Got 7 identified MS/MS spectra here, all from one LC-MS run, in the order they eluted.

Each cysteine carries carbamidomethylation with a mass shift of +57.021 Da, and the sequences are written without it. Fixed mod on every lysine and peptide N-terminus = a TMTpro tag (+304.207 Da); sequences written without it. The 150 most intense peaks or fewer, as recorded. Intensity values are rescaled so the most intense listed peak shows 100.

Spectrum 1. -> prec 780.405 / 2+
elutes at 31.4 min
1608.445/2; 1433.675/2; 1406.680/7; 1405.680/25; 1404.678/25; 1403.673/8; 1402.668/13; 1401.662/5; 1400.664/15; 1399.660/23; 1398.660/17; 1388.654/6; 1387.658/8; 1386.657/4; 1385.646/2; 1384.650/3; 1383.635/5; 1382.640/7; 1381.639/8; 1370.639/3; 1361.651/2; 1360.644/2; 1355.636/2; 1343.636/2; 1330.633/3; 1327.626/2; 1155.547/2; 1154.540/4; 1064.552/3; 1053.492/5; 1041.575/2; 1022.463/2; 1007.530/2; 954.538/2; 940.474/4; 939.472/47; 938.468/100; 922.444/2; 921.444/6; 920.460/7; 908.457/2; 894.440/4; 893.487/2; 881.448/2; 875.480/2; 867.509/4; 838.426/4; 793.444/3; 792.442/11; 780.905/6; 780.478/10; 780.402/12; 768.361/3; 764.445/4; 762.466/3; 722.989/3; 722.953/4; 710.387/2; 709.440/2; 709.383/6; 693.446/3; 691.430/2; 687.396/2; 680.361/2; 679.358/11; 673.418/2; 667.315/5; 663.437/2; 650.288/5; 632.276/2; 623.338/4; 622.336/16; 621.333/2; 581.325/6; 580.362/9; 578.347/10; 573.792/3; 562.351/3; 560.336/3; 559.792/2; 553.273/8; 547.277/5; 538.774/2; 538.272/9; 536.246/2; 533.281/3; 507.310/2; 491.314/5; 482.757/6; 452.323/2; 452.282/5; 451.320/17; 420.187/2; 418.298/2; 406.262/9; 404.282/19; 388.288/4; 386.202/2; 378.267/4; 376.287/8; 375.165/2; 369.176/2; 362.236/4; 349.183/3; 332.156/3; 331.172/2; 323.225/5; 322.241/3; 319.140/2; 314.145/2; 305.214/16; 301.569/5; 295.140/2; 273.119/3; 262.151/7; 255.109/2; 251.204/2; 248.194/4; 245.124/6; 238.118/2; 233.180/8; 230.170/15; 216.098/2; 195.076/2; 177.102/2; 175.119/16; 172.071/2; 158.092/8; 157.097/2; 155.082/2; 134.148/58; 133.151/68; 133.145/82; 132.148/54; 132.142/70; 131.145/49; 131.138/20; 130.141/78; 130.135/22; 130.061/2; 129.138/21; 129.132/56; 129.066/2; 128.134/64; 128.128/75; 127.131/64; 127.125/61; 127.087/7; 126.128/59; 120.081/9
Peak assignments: y(1) at 175.119 | y(2) at 262.151 | y(3) at 349.183 | y(5) at 553.273 | y(6) at 667.315 | y(7) at 768.361 | y(8) at 881.448 | y(9) at 938.468 | y(10) at 1053.492 | y(11) at 1154.540 | b(1) at 406.262 | b(2) at 507.310 | b(3) at 622.336 | b(4) at 679.358 | b(5) at 792.442 | b(6) at 893.487 | b(7) at 1007.530 | b(8) at 1064.552 | y(1)-NH3 at 158.092 | y(2)-NH3 at 245.124 | y(3)-H2O at 331.172 | y(3)-NH3 at 332.156 | y(5)-NH3 at 536.246 | y(6)-NH3 at 650.288 | y(9)-H2O at 920.460 | y(9)-NH3 at 921.444 | b(6)-H2O at 875.480 | a(1) at 378.267 | a(5) at 764.445 | p 2+ at 780.402 | internal NG at 172.071 | internal TN at 216.098 | internal TNG-H2O at 255.109 | internal TNG at 273.119 | internal NGF at 319.140 | internal GLTN at 386.202 | internal TNGF at 420.187 | F immonium at 120.081 | whole tag at 305.214 | reporter at 126.128 | reporter at 127.125 | reporter at 127.131 | reporter at 128.128 | reporter at 128.134 | reporter at 129.132 | reporter at 129.138 | reporter at 130.135 | reporter at 130.141 | reporter at 131.138 | reporter at 131.145 | reporter at 132.142 | reporter at 132.148 | reporter at 133.145 | reporter at 133.151 | reporter at 134.148 | b(3) 13C at 623.338 | b(4) 13C at 680.361 | p 2+ 13C at 780.905 | b(5) 13C at 793.444 | y(9)-NH3 13C at 922.444 | y(9) 13C at 939.472 | y(9) 13C2 at 940.474 | y(11) 13C at 1155.547
Call: TTDGLTNGFSSR (confidence 99%)
Chemical formula: C59[13C]7H107N17[15N]2O24
Bonds covered: 11 of 11
Protein's organism: Rattus norvegicus

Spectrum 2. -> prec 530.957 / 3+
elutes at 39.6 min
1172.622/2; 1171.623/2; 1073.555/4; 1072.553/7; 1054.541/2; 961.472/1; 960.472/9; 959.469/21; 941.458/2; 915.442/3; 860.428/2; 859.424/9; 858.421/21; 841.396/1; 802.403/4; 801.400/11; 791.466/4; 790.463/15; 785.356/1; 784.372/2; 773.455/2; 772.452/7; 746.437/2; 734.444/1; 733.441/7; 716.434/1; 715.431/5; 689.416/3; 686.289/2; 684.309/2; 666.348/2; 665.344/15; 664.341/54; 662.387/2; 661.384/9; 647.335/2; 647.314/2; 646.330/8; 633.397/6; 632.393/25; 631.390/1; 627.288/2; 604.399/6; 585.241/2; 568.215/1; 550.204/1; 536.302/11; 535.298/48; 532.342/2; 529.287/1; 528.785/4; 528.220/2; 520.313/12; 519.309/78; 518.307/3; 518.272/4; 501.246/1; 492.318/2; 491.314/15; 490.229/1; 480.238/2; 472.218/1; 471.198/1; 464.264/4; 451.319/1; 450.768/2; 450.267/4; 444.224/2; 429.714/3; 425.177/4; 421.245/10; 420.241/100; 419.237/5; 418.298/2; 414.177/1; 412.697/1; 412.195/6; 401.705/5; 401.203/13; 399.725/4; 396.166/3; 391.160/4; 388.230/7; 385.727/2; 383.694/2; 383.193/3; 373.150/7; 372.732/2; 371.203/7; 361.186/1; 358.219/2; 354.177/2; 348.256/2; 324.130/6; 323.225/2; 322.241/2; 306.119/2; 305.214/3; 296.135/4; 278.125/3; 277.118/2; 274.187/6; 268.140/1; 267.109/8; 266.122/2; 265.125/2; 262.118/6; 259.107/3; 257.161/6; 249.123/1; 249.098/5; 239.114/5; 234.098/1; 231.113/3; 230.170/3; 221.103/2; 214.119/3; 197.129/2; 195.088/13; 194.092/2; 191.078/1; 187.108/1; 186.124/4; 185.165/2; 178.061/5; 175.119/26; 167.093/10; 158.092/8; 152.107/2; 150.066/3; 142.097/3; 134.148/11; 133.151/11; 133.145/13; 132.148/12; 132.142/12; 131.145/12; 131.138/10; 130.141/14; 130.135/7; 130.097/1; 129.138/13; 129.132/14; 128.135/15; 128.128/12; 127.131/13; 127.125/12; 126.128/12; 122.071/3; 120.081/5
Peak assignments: y(1) at 175.119 | y(2) at 274.187 | y(3) at 388.230 | y(4) at 535.298 | y(5) at 664.341 | y(6) at 801.400 | y(6) 2+ at 401.203 | y(7) at 858.421 | y(7) 2+ at 429.714 | y(8) at 959.469 | y(8) 2+ at 480.238 | y(9) at 1072.553 | y(10) at 1171.623 | b(1) at 420.241 | b(2) at 519.309 | b(3) at 632.393 | b(4) at 733.441 | b(5) at 790.463 | b(6) 2+ at 464.264 | b(7) 2+ at 528.785 | y(1)-NH3 at 158.092 | y(2)-NH3 at 257.161 | y(3)-NH3 at 371.203 | y(4)-NH3 at 518.272 | y(5)-H2O at 646.330 | y(5)-NH3 at 647.314 | y(6)-NH3 at 784.372 | y(7)-NH3 at 841.396 | y(8)-H2O at 941.458 | y(9)-H2O at 1054.541 | b(4)-H2O at 715.431 | b(5)-H2O at 772.452 | a(2) at 491.314 | a(3) at 604.399 | internal GH-CO at 167.093 | internal NV-CO at 186.124 | internal GH at 195.088 | internal NV at 214.119 | internal HE-CO at 239.114 | internal HE-H2O at 249.098 | internal EF-CO at 249.123 | internal EF-H2O at 259.107 | internal FN at 262.118 | internal HE at 267.109 | internal EF at 277.118 | internal TGH-H2O at 278.125 | internal TGH at 296.135 | internal GHE-H2O at 306.119 | internal GHE at 324.130 | internal FNV at 361.186 | internal EFN-H2O at 373.150 | internal EFN at 391.160 | internal HEF-H2O at 396.166 | internal HEF at 414.177 | internal TGHE at 425.177 | internal GHEF at 471.198 | internal EFNV at 490.229 | internal HEFN at 528.220 | F immonium at 120.081 | whole tag at 305.214 | reporter at 126.128 | reporter at 127.125 | reporter at 127.131 | reporter at 128.128 | reporter at 128.135 | reporter at 129.132 | reporter at 129.138 | reporter at 130.135 | reporter at 130.141 | reporter at 131.138 | reporter at 131.145 | reporter at 132.142 | reporter at 132.148 | reporter at 133.145 | reporter at 133.151 | reporter at 134.148 | y(6) 2+ 13C at 401.705 | b(1) 13C at 421.245 | a(2) 13C at 492.318 | b(2) 13C at 520.313 | b(7) 2+ 13C at 529.287 | y(4) 13C at 536.302 | b(3) 13C at 633.397 | y(5)-H2O 13C at 647.335 | y(5) 13C at 665.344 | y(5) 13C2 at 666.348 | b(4)-H2O 13C at 716.434 | b(4) 13C at 734.444 | b(5)-H2O 13C at 773.455 | b(5) 13C at 791.466 | y(6) 13C at 802.403 | y(7) 13C at 859.424 | y(7) 13C2 at 860.428 | y(8) 13C at 960.472 | y(8) 13C2 at 961.472 | y(9) 13C at 1073.555 | y(10) 13C at 1172.622
Call: DVLTGHEFNVR (confidence 99%)
Chemical formula: C64[13C]7H112N18[15N]2O21
Bonds covered: 10 of 10
Protein's organism: Rattus norvegicus

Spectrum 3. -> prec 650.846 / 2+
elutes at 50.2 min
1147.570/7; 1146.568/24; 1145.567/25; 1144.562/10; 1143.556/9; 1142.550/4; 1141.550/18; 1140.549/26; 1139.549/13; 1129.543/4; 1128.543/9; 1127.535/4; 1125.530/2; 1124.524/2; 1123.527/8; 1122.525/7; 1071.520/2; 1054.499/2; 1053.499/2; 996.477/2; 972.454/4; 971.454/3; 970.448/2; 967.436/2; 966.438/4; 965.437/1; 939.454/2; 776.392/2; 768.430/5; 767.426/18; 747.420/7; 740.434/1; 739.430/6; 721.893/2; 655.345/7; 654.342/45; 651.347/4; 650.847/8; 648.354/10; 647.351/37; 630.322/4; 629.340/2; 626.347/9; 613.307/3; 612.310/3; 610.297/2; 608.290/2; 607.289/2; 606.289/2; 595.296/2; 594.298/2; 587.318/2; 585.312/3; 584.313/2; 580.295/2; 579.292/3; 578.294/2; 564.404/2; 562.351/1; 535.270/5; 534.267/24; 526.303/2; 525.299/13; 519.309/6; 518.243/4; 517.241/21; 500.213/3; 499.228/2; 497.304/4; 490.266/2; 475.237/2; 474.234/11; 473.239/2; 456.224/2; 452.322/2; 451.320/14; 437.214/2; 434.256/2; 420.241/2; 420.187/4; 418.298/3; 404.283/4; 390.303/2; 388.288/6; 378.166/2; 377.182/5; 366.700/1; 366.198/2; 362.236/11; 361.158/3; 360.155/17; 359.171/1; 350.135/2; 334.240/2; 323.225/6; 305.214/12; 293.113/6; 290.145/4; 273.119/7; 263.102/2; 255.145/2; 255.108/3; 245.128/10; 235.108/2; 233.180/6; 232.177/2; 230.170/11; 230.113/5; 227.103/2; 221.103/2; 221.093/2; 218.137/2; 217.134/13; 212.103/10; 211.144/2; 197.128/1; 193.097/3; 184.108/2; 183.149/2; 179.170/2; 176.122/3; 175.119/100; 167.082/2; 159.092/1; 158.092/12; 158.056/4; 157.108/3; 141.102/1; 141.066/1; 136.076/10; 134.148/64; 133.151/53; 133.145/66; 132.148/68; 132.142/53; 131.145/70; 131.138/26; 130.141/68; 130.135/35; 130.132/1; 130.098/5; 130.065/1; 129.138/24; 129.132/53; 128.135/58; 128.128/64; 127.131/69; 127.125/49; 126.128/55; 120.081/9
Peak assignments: y(1) at 175.119 | y(2) at 290.145 | y(3) at 437.214 | y(4) at 534.267 | y(5) at 647.351 | y(6) at 776.392 | y(7) at 939.454 | b(1) at 362.236 | b(2) at 525.299 | b(3) at 654.342 | b(4) at 767.426 | y(1)-H2O at 157.108 | y(1)-NH3 at 158.092 | y(2)-NH3 at 273.119 | y(3)-NH3 at 420.187 | y(4)-NH3 at 517.241 | y(5)-H2O at 629.340 | y(5)-NH3 at 630.322 | a(1) at 334.240 | a(2) at 497.304 | a(3) at 626.347 | a(4) at 739.430 | p 2+ at 650.847 | internal LP-CO at 183.149 | internal LP at 211.144 | internal PF-CO at 217.134 | internal FD-CO at 235.108 | internal PF at 245.128 | internal FD at 263.102 | internal YE at 293.113 | internal PFD at 360.155 | internal LPFD at 473.239 | F immonium at 120.081 | Y immonium at 136.076 | whole tag at 305.214 | reporter at 126.128 | reporter at 127.125 | reporter at 127.131 | reporter at 128.128 | reporter at 128.135 | reporter at 129.132 | reporter at 129.138 | reporter at 130.132 | reporter at 130.135 | reporter at 130.141 | reporter at 131.138 | reporter at 131.145 | reporter at 132.142 | reporter at 132.148 | reporter at 133.145 | reporter at 133.151 | reporter at 134.148 | y(1) 13C at 176.122 | internal PF-CO 13C at 218.137 | internal PFD 13C at 361.158 | y(4)-NH3 13C at 518.243 | b(2) 13C at 526.303 | y(4) 13C at 535.270 | y(5) 13C at 648.354 | p 2+ 13C at 651.347 | b(3) 13C at 655.345 | a(4) 13C at 740.434 | b(4) 13C at 768.430
Call: GYELPFDR (confidence 99%)
Chemical formula: C54[13C]7H90N12[15N]2O17
Bonds covered: 7 of 7

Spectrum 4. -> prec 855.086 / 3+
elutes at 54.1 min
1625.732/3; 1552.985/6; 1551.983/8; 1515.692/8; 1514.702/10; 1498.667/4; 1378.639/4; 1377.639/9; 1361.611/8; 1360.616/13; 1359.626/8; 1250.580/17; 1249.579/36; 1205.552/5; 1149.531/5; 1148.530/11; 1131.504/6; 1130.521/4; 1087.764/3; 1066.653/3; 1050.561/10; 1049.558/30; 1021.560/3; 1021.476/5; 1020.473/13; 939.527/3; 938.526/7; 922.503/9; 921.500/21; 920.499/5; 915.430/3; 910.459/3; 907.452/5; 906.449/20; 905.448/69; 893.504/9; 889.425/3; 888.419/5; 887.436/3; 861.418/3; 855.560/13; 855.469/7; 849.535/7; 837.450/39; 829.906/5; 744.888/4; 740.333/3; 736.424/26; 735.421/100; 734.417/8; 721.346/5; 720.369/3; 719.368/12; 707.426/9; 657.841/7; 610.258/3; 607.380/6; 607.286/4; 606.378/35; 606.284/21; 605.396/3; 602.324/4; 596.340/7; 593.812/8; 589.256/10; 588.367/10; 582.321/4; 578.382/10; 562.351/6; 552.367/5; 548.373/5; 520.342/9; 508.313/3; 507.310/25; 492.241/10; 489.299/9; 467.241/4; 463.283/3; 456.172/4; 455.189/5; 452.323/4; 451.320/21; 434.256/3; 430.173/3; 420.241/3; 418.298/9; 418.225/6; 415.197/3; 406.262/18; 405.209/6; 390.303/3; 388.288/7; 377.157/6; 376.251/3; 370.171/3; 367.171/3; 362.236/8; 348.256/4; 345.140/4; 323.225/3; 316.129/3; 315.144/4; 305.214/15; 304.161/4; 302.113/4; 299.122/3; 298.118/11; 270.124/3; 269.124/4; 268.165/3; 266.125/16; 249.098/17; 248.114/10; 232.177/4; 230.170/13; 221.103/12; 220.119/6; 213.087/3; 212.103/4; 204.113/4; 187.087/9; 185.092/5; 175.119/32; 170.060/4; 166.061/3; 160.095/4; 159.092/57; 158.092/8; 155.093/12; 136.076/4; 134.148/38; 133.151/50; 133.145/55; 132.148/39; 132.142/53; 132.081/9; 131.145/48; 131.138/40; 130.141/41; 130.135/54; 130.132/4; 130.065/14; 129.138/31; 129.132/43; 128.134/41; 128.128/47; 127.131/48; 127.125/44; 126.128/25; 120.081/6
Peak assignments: y(1) at 175.119 | y(2) at 304.161 | y(3) at 405.209 | y(4) at 492.241 | y(5) at 606.284 | y(6) at 719.368 | y(7) at 905.448 | y(8) at 1020.473 | y(9) at 1148.530 | y(10) at 1249.579 | y(11) at 1377.639 | y(12) at 1514.702 | b(1) at 406.262 | b(2) at 507.310 | b(3) at 606.378 | b(4) at 735.421 | b(5) at 921.500 | b(6) at 1049.558 | b(7) 2+ at 593.812 | b(8) 2+ at 657.841 | b(11) 2+ at 829.906 | y(1)-NH3 at 158.092 | y(5)-NH3 at 589.256 | y(7)-H2O at 887.436 | y(7)-NH3 at 888.419 | y(9)-H2O at 1130.521 | y(9)-NH3 at 1131.504 | y(11)-H2O at 1359.626 | y(11)-NH3 at 1360.616 | y(13)-NH3 at 1625.732 | b(2)-H2O at 489.299 | b(3)-H2O at 588.367 | a(3) at 578.382 | a(4) at 707.426 | a(5) at 893.504 | a(6) at 1021.560 | internal QH at 266.125 | internal EW-H2O at 298.118 | internal DW at 302.113 | internal WQ at 315.144 | internal EW at 316.129 | internal TQD at 345.140 | internal HQT at 367.171 | internal VEW at 415.197 | internal QDW at 430.173 | W immonium at 159.092 | whole tag at 305.214 | reporter at 126.128 | reporter at 127.125 | reporter at 127.131 | reporter at 128.128 | reporter at 128.134 | reporter at 129.132 | reporter at 129.138 | reporter at 130.132 | reporter at 130.135 | reporter at 130.141 | reporter at 131.138 | reporter at 131.145 | reporter at 132.142 | reporter at 132.148 | reporter at 133.145 | reporter at 133.151 | reporter at 134.148 | W immonium 13C at 160.095 | internal EW-H2O 13C at 299.122 | b(2) 13C at 508.313 | y(5) 13C at 607.286 | b(3) 13C at 607.380 | y(6) 13C at 720.369 | b(4) 13C at 736.424 | y(7)-NH3 13C at 889.425 | y(7) 13C at 906.449 | y(7) 13C2 at 907.452 | b(5) 13C at 922.503 | y(8) 13C at 1021.476 | b(6) 13C at 1050.561 | y(9) 13C at 1149.531 | y(10) 13C at 1250.580 | y(11)-NH3 13C at 1361.611 | y(11) 13C at 1378.639 | y(12) 13C at 1515.692
Call: TTVEWQHQTQDWINSTER (confidence 99%)
Chemical formula: C105[13C]7H168N30[15N]2O37
Bonds covered: 17 of 17
Protein's organism: Rattus norvegicus

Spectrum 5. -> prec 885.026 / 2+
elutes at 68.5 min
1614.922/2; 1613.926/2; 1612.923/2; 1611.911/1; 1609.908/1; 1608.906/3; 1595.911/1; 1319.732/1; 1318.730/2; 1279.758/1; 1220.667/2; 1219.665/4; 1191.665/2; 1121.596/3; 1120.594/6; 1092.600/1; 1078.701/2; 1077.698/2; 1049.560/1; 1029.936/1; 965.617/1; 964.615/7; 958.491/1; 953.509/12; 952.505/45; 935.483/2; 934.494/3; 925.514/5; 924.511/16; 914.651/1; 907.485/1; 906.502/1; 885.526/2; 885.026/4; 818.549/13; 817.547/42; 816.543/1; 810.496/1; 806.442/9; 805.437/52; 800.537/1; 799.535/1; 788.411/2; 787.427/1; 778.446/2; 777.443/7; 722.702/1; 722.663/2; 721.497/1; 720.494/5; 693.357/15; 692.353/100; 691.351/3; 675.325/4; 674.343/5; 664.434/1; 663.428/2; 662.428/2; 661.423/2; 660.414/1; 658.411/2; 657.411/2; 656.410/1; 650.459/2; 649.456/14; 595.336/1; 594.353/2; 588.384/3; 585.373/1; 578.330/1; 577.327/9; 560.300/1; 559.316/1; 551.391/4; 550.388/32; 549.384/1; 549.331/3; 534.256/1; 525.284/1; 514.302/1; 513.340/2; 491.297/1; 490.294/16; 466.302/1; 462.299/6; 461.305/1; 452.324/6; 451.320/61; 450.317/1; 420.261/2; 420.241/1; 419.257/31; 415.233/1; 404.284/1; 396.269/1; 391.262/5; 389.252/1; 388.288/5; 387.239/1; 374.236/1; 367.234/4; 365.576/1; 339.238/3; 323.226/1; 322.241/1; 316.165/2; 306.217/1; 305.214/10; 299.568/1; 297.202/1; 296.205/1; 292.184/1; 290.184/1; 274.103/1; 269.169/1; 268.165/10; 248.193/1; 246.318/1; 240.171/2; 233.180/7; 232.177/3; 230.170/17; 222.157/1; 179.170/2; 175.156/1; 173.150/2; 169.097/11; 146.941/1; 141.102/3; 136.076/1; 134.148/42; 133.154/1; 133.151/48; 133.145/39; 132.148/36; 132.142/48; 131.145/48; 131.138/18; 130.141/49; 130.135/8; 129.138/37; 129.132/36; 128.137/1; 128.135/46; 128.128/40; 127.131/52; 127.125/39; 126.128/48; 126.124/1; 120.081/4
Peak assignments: y(1) at 451.320 | y(2) at 550.388 | y(3) at 649.456 | y(4) at 720.494 | y(5) at 817.547 | y(6) at 964.615 | y(7) at 1077.698 | y(9) at 1279.758 | b(1) at 419.257 | b(2) at 490.294 | b(3) at 577.327 | b(4) at 692.353 | b(5) at 805.437 | b(6) at 952.505 | b(7) at 1049.560 | b(8) at 1120.594 | b(9) at 1219.665 | b(10) at 1318.730 | b(3)-H2O at 559.316 | b(3)-NH3 at 560.300 | b(4)-H2O at 674.343 | b(4)-NH3 at 675.325 | b(5)-H2O at 787.427 | b(5)-NH3 at 788.411 | b(6)-H2O at 934.494 | b(6)-NH3 at 935.483 | a(1) at 391.262 | a(2) at 462.299 | a(3) at 549.331 | a(5) at 777.443 | a(6) at 924.511 | a(8) at 1092.600 | a(9) at 1191.665 | p 2+ at 885.026 | internal PA-CO at 141.102 | internal PA at 169.097 | internal PAV at 268.165 | internal ASD at 274.103 | internal FPA at 316.165 | internal PAVV at 367.234 | internal FPAV at 415.233 | F immonium at 120.081 | whole tag at 305.214 | reporter at 126.124 | reporter at 126.128 | reporter at 127.125 | reporter at 127.131 | reporter at 128.128 | reporter at 128.135 | reporter at 128.137 | reporter at 129.132 | reporter at 129.138 | reporter at 130.135 | reporter at 130.141 | reporter at 131.138 | reporter at 131.145 | reporter at 132.142 | reporter at 132.148 | reporter at 133.145 | reporter at 133.151 | reporter at 133.154 | reporter at 134.148 | internal PAV 13C at 269.169 | whole tag 13C at 306.217 | b(1) 13C at 420.261 | y(1) 13C at 452.324 | b(2) 13C at 491.297 | y(2) 13C at 551.391 | b(3) 13C at 578.330 | y(3) 13C at 650.459 | b(4) 13C at 693.357 | y(4) 13C at 721.497 | a(5) 13C at 778.446 | b(5) 13C at 806.442 | y(5) 13C at 818.549 | p 2+ 13C at 885.526 | a(6) 13C at 925.514 | b(6) 13C at 953.509 | y(6) 13C at 965.617 | y(7) 13C at 1078.701 | b(8) 13C at 1121.596 | b(9) 13C at 1220.667 | b(10) 13C at 1319.732
Call: NASDLFPAVVK (confidence 99%)
Chemical formula: C69[13C]14H135N15[15N]4O22
Bonds covered: 10 of 10

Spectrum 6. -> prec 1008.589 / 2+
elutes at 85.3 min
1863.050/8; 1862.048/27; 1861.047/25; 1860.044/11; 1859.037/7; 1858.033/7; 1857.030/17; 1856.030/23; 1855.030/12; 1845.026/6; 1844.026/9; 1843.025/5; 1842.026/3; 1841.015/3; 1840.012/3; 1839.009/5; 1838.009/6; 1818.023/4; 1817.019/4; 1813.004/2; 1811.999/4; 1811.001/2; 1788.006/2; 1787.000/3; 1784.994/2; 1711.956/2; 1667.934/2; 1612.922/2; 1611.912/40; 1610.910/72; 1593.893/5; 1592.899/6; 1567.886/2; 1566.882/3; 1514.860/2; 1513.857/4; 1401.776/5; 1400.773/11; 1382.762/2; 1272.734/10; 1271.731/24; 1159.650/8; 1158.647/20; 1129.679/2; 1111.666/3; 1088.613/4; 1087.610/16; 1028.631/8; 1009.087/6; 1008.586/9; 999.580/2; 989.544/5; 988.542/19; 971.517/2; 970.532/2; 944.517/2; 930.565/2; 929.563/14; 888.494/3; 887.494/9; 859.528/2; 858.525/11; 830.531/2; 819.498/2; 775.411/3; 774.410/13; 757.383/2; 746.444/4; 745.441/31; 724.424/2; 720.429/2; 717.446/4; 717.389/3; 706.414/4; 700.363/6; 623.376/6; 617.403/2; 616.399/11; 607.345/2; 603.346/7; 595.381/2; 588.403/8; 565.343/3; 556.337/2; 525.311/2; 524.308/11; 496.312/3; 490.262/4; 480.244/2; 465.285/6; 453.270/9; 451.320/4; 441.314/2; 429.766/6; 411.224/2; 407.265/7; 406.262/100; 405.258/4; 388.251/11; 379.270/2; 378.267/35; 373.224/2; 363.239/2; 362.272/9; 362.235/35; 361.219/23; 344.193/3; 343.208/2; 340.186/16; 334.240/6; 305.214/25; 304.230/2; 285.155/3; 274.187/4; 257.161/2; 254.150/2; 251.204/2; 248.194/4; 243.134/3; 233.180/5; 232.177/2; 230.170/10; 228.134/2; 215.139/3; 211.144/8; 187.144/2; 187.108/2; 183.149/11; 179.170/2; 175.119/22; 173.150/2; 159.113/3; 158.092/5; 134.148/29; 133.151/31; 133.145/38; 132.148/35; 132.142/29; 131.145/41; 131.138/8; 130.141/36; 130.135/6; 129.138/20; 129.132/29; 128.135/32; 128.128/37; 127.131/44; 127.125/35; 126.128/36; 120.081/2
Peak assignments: y(1) at 175.119 | y(2) at 274.187 | y(3) at 361.219 | y(4) at 490.262 | y(5) at 603.346 | y(6) at 717.389 | y(7) at 774.410 | y(8) at 887.494 | y(9) at 988.542 | y(10) at 1087.610 | y(11) at 1158.647 | y(12) at 1271.731 | y(13) at 1400.773 | y(14) at 1513.857 | y(15) at 1610.910 | b(1) at 406.262 | b(3) at 616.399 | b(4) at 745.441 | b(5) at 858.525 | b(6) at 929.563 | b(7) at 1028.631 | b(8) at 1129.679 | y(1)-NH3 at 158.092 | y(2)-NH3 at 257.161 | y(3)-H2O at 343.208 | y(3)-NH3 at 344.193 | y(6)-NH3 at 700.363 | y(7)-NH3 at 757.383 | y(9)-H2O at 970.532 | y(9)-NH3 at 971.517 | y(13)-H2O at 1382.762 | y(15)-H2O at 1592.899 | b(8)-H2O at 1111.666 | a(1) at 378.267 | a(3) at 588.403 | a(4) at 717.446 | a(5) at 830.531 | p-H2O 2+ at 999.580 | p 2+ at 1008.586 | internal SV-CO at 159.113 | internal PL-CO at 183.149 | internal SV at 187.108 | internal TL-CO at 187.144 | internal PL at 211.144 | internal TL at 215.139 | internal NL at 228.134 | internal LE at 243.134 | internal LGN at 285.155 | internal PLE at 340.186 | internal PLEL at 453.270 | internal PLELA at 524.308 | internal PLELAV at 623.376 | whole tag at 305.214 | reporter at 126.128 | reporter at 127.125 | reporter at 127.131 | reporter at 128.128 | reporter at 128.135 | reporter at 129.132 | reporter at 129.138 | reporter at 130.135 | reporter at 130.141 | reporter at 131.138 | reporter at 131.145 | reporter at 132.142 | reporter at 132.148 | reporter at 133.145 | reporter at 133.151 | reporter at 134.148 | a(1) 13C at 379.270 | b(1) 13C at 407.265 | internal PLELA 13C at 525.311 | b(3) 13C at 617.403 | b(4) 13C at 746.444 | y(7) 13C at 775.411 | b(5) 13C at 859.528 | y(8) 13C at 888.494 | b(6) 13C at 930.565 | y(9) 13C at 989.544 | p 2+ 13C at 1009.087 | y(10) 13C at 1088.613 | y(11) 13C at 1159.650 | y(12) 13C at 1272.734 | y(13) 13C at 1401.776 | y(14) 13C at 1514.860 | y(15)-H2O 13C at 1593.893 | y(15) 13C at 1611.912 | y(15) 13C2 at 1612.922
Call: TPLELAVTLGNLESVR (confidence 99%)
Chemical formula: C83[13C]7H155N21[15N]2O28
Bonds covered: 15 of 15
Protein's organism: Rattus norvegicus

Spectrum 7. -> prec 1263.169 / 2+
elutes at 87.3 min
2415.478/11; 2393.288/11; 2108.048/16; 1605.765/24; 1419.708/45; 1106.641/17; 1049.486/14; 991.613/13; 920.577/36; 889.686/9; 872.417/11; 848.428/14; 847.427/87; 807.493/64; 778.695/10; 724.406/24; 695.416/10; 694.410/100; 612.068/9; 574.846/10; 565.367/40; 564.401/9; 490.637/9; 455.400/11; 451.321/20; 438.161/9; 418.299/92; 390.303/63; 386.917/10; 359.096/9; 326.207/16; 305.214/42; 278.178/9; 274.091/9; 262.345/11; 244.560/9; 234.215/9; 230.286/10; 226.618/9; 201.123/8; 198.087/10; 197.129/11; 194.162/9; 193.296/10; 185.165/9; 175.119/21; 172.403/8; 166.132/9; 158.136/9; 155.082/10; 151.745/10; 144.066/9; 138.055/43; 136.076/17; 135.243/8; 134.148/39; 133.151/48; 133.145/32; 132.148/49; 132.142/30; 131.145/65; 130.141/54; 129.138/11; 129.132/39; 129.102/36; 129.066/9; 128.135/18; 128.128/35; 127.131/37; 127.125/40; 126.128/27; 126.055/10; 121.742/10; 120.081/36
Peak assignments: y(1) at 175.119 | y(8) at 847.427 | y(10) at 1049.486 | y(14) at 1419.708 | y(16) at 1605.765 | y(20) at 2108.048 | b(1) at 418.299 | b(2) at 565.367 | b(3) at 694.410 | b(4) at 807.493 | b(5) at 920.577 | b(6) at 991.613 | b(7) at 1106.641 | a(1) at 390.303 | internal GA at 129.066 | internal IS at 201.123 | F immonium at 120.081 | whole tag at 305.214 | reporter at 126.128 | reporter at 127.125 | reporter at 127.131 | reporter at 128.128 | reporter at 128.135 | reporter at 129.132 | reporter at 129.138 | reporter at 130.141 | reporter at 131.145 | reporter at 132.142 | reporter at 132.148 | reporter at 133.145 | reporter at 133.151 | reporter at 134.148 | b(3) 13C at 695.416 | y(8) 13C at 848.428
Call: IFELLADASVISDSTNGALER (confidence 99%)
Chemical formula: C104[13C]7H182N26[15N]2O38
Bonds covered: 10 of 20
Protein's organism: Rattus norvegicus

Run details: Sample origin: Rattus norvegicus. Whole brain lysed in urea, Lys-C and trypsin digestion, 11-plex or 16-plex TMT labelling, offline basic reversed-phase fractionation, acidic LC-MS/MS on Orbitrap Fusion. The sample: material: whole brain. The protein sample was treated with trypsin for digestion. Fragmentation was carried out by HCD, with Orbitrap Fusion as the instrument.